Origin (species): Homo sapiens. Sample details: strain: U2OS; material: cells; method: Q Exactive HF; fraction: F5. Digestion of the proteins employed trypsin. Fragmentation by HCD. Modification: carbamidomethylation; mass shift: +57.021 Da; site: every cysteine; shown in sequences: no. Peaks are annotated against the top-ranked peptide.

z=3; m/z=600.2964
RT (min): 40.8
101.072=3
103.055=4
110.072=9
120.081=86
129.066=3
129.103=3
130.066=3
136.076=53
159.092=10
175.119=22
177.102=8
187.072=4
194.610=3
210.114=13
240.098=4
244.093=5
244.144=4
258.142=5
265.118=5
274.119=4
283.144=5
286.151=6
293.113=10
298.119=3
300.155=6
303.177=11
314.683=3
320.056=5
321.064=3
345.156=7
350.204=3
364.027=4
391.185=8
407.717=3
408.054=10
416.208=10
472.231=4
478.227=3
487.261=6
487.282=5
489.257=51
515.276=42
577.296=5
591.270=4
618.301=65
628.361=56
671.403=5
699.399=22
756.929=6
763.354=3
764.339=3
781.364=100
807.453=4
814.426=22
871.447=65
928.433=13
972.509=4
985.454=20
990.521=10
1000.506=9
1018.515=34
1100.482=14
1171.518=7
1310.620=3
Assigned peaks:
175.119	y1
303.177	y2
489.257	y3
618.301	y4
781.364	y5
391.185	y5²⁺
928.433	y6
985.454	y7
1100.482	y8
1171.518	y9
416.208	b3
515.276	b4
258.142	b4²⁺
628.361	b5
314.683	b5²⁺
699.399	b6
350.204	b6²⁺
814.426	b7
407.717	b7²⁺
871.447	b8
1018.515	b9
1310.620	b11
286.151	y2-NH3
472.231	y3-NH3
763.354	y5-H2O
764.339	y5-NH3
1000.506	b9-H2O
487.282	a4
671.403	a6
990.521	a9
187.072	AD internal
244.093	ADG internal
265.118	YE-CO internal
293.113	YE internal
300.155	LAD internal
101.072	imm. Q
120.081	imm. F
136.076	imm. Y
159.092	imm. W
Shortlist:
#1 RCVVLADGFYEWQR (prob. 99%)
Matched intensity: 86%
Bond coverage: 11 of 13
Protein match: Abasic site processing protein HMCES (HMCES, Q96FZ2)
Residues: 117-130
Measured neutral mass: 1797.867 Da